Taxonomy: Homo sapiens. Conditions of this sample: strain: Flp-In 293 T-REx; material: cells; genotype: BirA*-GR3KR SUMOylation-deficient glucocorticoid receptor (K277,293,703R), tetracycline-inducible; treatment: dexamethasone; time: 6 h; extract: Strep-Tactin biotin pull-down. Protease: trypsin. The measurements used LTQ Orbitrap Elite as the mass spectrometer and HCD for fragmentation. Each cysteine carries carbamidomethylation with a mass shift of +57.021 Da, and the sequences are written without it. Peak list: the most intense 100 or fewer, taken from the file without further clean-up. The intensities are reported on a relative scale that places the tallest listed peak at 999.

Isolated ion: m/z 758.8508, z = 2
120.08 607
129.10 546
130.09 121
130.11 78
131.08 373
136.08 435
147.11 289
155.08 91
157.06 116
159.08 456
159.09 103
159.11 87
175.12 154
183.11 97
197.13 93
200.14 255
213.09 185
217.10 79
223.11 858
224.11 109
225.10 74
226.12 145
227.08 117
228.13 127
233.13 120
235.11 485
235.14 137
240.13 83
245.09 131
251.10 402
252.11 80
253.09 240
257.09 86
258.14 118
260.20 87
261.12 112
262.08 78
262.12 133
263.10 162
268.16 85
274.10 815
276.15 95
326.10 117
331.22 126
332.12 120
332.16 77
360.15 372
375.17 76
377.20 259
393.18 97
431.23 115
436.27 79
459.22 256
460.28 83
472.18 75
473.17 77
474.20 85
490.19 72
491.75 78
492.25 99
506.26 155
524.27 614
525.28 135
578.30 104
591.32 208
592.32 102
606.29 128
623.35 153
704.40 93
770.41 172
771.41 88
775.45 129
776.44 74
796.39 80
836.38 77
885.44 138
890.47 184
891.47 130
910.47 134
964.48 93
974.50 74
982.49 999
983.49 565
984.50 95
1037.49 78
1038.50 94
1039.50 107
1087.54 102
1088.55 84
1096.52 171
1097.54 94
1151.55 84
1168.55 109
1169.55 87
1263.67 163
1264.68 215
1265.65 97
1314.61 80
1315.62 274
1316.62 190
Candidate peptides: {"SADFNPDFVFTEK": 0.99}
Modifications: none
Formula: C70H97N15O23
Calculated mass: 1515.6882 Da
Error: -0.7 ppm
Bonds covered: 11 of 12
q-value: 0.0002
Species: Homo sapiens
Neutral mass: 1515.687 Da
Order not fixed by the main ion series: S1-A2
Interpreted peaks: {"147.11": "y1", "276.15": "y2", "377.20": "y3", "524.27": "y4", "623.35": "y5", "770.41": "y6", "885.44": "y7", "982.49": "y8", "491.75": "y8^2", "1096.52": "y9", "159.08": "b2", "274.10": "b3", "129.10": "y1-H2O", "130.09": "y1-NH3", "258.14": "y2-H2O", "506.26": "y4-H2O", "964.48": "y8-H2O", "131.08": "a2", "360.15": "int(PDF)", "459.22": "int(PDFV)", "474.20": "int(DFNP)", "606.29": "int(PDFVF)", "120.08": "Imm-F", "130.11": "y1-H2O+i", "525.28": "y4+i", "771.41": "y6+i", "983.49": "y8+i", "984.50": "y8+2i"}
Probably mixed in: SYLNM[+15.9949]DAIMEAIK, charge 2, m/z 757.87; its peaks: b2 251.10, y2 260.20, y4 460.28, y5 591.32, y6 704.40, y8 890.47, y10 1151.55